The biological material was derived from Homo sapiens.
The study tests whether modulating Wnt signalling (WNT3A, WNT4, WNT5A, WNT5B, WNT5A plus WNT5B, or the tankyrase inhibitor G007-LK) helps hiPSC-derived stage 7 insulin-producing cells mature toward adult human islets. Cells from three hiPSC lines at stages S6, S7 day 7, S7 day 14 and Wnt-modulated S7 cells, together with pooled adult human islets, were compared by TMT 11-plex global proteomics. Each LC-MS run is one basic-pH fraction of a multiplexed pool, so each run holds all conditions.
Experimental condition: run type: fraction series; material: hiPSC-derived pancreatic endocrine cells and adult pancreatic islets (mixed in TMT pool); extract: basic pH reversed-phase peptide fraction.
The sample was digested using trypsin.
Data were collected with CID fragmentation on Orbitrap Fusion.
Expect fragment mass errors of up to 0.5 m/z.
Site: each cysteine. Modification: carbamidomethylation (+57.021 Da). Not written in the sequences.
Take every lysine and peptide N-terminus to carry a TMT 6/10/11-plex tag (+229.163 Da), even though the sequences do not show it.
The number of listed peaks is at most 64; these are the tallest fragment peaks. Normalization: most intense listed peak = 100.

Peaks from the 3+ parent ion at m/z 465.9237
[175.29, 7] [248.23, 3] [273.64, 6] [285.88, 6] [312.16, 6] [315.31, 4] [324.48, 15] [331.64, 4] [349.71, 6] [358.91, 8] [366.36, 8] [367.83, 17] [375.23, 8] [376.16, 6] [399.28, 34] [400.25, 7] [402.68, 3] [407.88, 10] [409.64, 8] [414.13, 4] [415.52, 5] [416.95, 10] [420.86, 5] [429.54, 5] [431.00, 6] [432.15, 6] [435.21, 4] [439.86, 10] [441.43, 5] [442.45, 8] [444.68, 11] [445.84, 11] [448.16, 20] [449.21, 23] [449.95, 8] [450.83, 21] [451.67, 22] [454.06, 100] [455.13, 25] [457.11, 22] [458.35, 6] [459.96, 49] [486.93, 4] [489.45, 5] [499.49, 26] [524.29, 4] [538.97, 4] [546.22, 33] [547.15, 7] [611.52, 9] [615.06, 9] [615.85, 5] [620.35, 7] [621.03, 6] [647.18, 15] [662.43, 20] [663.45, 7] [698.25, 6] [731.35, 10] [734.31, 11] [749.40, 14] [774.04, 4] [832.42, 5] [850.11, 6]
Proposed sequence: LVGYSTFSHR, probability 0.99
Molecular formula: C61[13C]4H99N16[15N]O17
Monoisotopic mass: 1394.7509 Da
Share of listed intensity explained: 43%
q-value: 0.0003
Fragment assignments: 312.16 (y2), 324.48 (y5^2), 367.83 (y6^2), 375.23 (b5^2), 399.28 (y3), 400.25 (y3 isotope), 416.95 (b6-H2O^2), 442.45 (b2), 449.21 (y7^2), 459.96 (precursor-H2O^3), 499.49 (b7^2 or b3), 546.22 (y4), 547.15 (y4 isotope), 611.52 (b9^2), 647.18 (y5), 662.43 (b4), 663.45 (b4 isotope), 731.35 (b5-H2O), 734.31 (y6), 749.40 (b5)